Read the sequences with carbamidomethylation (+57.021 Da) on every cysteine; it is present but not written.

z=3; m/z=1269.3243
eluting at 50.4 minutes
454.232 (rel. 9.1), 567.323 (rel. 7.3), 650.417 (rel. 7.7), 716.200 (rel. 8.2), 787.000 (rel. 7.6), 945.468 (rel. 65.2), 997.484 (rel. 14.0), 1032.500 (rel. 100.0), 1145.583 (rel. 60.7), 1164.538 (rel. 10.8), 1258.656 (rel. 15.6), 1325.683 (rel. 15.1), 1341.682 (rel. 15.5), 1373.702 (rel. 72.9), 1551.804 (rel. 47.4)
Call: AGVPVILDVGGM(ox)DTPIPNELLDSIDILSPNETELSR (confidence 0.60)
Observed mass: 3804.951 Da
Peak annotations: y8 at 945.468, y9 at 1032.500, y10 at 1145.583, y11 at 1258.656, y12 at 1373.702, b7 at 650.417, b14 at 1341.682, b16 at 1551.804, internal IPNE at 454.232

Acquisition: Sample origin: Arabidopsis thaliana. Proteolysis was carried out with trypsin. The instrument was Q Exactive.